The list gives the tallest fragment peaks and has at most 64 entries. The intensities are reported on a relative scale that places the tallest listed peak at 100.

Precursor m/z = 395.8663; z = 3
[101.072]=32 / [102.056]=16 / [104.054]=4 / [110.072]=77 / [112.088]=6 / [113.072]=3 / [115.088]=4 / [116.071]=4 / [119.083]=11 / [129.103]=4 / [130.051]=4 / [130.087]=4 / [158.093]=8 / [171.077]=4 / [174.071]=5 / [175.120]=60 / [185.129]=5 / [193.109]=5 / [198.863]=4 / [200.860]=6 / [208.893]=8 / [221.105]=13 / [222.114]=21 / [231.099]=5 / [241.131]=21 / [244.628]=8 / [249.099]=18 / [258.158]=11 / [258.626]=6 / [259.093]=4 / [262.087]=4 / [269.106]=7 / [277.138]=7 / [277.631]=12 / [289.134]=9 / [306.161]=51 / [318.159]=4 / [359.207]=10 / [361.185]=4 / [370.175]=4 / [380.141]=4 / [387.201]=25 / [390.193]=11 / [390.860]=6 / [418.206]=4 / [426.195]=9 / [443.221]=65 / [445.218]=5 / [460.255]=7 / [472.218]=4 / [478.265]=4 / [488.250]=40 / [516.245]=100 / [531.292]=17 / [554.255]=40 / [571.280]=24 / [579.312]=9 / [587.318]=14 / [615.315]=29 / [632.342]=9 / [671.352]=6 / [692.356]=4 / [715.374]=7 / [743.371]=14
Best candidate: TREEVQHMR (very high, 99%)
Bond coverage: 7 of 8 | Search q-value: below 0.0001 | Protein: Pyruvate dehydrogenase E1 component subunit alpha (PDA1, Q5A0Z9)
Peaks accounted for:
[101.072]=32 (Imm-Q) / [102.056]=16 (Imm-E) / [104.054]=4 (Imm-M) / [110.072]=77 (Imm-H) / [112.088]=6 (Imm-R-NH3) / [113.072]=3 (n/a) / [115.088]=4 (n/a) / [116.071]=4 (n/a) / [119.083]=11 (n/a) / [129.103]=4 (n/a) / [130.051]=4 (n/a) / [130.087]=4 (n/a) / [158.093]=8 (y1-NH3) / [171.077]=4 (n/a) / [174.071]=5 (n/a) / [175.120]=60 (y1) / [185.129]=5 (n/a) / [193.109]=5 (n/a) / [198.863]=4 (n/a) / [200.860]=6 (n/a) / [208.893]=8 (n/a) / [221.105]=13 (n/a) / [222.114]=21 (y3++) / [231.099]=5 (int. EE-CO) / [241.131]=21 (b2-NH3) / [244.628]=8 (n/a) / [249.099]=18 (n/a) / [258.158]=11 (b2) / [258.626]=6 (b4++) / [259.093]=4 (int. EE) / [262.087]=4 (n/a) / [269.106]=7 (int. HM) / [277.138]=7 (n/a) / [277.631]=12 (y4-NH3++) / [289.134]=9 (y2-NH3) / [306.161]=51 (y2) / [318.159]=4 (n/a) / [359.207]=10 (a3) / [361.185]=4 (n/a) / [370.175]=4 (b3-NH3) / [380.141]=4 (n/a) / [387.201]=25 (b3) / [390.193]=11 (prec-NH3+++) / [390.860]=6 (n/a) / [418.206]=4 (n/a) / [426.195]=9 (y3-NH3) / [443.221]=65 (y3) / [445.218]=5 (n/a) / [460.255]=7 (n/a) / [472.218]=4 (n/a) / [478.265]=4 (n/a) / [488.250]=40 (a4) / [516.245]=100 (b4) / [531.292]=17 (n/a) / [554.255]=40 (y4-NH3) / [571.280]=24 (y4) / [579.312]=9 (n/a) / [587.318]=14 (a5) / [615.315]=29 (b5) / [632.342]=9 (n/a) / [671.352]=6 (n/a) / [692.356]=4 (n/a) / [715.374]=7 (a6) / [743.371]=14 (b6)

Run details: The specimen is from Candida albicans. Sample conditions: material: isolated mitochondria; extract: FASP trypsin digest. Digestion of the proteins employed trypsin. Spectra were acquired by HCD fragmentation; the instrument was LTQ Orbitrap Elite.